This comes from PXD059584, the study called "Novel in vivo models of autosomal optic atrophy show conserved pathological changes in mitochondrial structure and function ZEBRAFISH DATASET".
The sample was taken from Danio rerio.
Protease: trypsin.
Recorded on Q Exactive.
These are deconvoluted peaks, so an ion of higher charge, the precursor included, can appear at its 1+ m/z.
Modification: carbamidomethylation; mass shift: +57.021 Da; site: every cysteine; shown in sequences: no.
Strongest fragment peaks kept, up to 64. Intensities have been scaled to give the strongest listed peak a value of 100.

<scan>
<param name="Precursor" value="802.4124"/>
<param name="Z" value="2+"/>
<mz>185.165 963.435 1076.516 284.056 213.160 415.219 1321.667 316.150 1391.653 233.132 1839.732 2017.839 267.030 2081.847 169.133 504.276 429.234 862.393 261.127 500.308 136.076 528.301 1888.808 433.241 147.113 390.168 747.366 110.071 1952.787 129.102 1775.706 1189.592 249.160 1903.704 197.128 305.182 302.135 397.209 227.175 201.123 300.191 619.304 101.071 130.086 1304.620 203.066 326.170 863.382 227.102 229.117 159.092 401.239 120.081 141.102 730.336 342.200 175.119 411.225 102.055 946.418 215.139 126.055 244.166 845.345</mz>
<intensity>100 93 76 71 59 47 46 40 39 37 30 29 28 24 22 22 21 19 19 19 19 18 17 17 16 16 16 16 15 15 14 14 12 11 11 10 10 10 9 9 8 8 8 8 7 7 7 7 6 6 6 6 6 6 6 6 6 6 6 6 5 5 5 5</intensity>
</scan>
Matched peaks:
147.113: y1
305.182: y3
433.241: y5
504.276: y6
619.304: y7
747.366: y8
862.393: y9
963.435: y10
1076.516: y11
1189.592: y12
1304.620: y13
1391.653: y14
213.160: b2
300.191: b3
415.219: b4
528.301: b5
129.102: y1-H2O
130.086: y1-NH3
201.123: y2-NH3
730.336: y8-NH3
946.418: y10-NH3
397.209: b4-H2O
185.165: a2
500.308: a5
197.128: int(IT-H2O)
203.066: int(SD)
215.139: int(IT)
227.175: int(II)
229.117: int(DI)
302.135: int(VSD)
316.150: int(SDI)
342.200: int(DII)
429.234: int(SDII)
101.071: imm(Q)
Likeliest peptide: LVSDIITDQDAGASAK
Confidence: 99%
Other candidates: none found
Modifications: none
Theoretical neutral mass: 1602.8101 Da
Matched intensity: 60%
Backbone bonds with an ion: 12 of 15
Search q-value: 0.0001
Taxon: Danio rerio
Stretches of unproven order: L1-V2, G12-A13, S14-A15